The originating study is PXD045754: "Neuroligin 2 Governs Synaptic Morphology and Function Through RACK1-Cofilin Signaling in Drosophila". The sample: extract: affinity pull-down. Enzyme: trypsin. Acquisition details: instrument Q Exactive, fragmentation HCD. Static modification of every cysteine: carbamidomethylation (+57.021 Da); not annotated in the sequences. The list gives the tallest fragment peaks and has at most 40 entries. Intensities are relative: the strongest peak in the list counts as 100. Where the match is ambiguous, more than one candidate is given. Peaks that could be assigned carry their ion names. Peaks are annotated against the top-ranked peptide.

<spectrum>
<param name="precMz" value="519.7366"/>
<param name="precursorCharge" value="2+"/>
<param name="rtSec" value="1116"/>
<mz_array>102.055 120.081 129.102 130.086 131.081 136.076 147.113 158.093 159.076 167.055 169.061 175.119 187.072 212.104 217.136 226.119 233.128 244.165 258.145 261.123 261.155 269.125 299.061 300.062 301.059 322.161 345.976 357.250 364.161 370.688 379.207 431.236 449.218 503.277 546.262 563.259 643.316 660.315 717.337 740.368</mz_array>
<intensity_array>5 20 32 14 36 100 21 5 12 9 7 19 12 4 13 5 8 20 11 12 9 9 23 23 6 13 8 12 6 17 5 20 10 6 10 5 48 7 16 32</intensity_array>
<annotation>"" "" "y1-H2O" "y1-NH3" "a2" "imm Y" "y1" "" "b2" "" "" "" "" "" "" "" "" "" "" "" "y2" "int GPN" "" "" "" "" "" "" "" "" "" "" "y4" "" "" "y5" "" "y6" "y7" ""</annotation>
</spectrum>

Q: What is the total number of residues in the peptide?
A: 10 residues long.

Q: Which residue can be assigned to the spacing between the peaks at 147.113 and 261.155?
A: The gap is 114.042, which matches asparagine (N), residue mass 114.043.

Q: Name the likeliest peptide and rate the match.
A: SAYGPNGMNK
Reliability: 0.99

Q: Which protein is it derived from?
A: T-complex protein 1 subunit theta (CCT8, Q7K3J0), residues 45 to 54.

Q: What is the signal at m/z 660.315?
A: The peak at m/z 660.315 is y6: the last 6 residues (PNGMNK), charge 1+.

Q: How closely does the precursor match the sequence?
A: Error in ppm: -1.3 (calculated m/z 519.7373).

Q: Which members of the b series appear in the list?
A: b2.